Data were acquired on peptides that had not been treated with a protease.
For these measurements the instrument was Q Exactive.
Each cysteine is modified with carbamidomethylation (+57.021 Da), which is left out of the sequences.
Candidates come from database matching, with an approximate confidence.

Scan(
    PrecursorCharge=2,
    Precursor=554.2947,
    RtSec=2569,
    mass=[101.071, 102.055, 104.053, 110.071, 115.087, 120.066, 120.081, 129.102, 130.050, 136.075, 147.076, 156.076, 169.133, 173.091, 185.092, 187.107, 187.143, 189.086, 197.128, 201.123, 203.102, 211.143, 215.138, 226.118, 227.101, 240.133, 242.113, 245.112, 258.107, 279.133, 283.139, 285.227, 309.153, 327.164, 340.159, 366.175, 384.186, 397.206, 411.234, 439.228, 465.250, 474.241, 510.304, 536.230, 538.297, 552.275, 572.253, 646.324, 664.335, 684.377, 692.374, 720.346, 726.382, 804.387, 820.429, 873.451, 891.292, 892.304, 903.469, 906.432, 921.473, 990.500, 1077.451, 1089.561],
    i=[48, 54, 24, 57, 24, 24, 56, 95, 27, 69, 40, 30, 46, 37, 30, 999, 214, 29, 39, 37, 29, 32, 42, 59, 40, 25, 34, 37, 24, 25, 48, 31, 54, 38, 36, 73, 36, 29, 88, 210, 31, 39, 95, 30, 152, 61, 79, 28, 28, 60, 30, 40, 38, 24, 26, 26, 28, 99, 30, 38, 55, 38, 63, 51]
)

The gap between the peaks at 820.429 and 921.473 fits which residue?
Delta = 101.044; match: threonine (T) (residue mass 101.048).

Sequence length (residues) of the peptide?
14 residues long.

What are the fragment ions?
187.107: y2 | 439.228: b6 | 538.297: b7 | 510.304: a7 | 411.234: a6 | 552.275: y7-H2O | 226.118: internal PGA | 921.473: b12 | 283.139: internal PGAG | 169.133: a2 | 197.128: b2 | 990.500: y13-H2O | 726.382: y9 | 327.164: y4-H2O | 340.159: internal PGAGG | 384.186: internal PGAGT | 903.469: b12-H2O | 692.374: b9 | 820.429: b11

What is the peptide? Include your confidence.
1. VPGAGGVPGAGTPA [0.99]

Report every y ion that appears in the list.
y2 and y9.

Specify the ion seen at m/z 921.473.
The ion at m/z 921.473 is b12, corresponding to the first 12 residues (VPGAGGVPGAGT), charge 1+.

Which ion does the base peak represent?
Ion y2 is the peak at m/z 187.107: the last 2 residues (PA), charge 1+.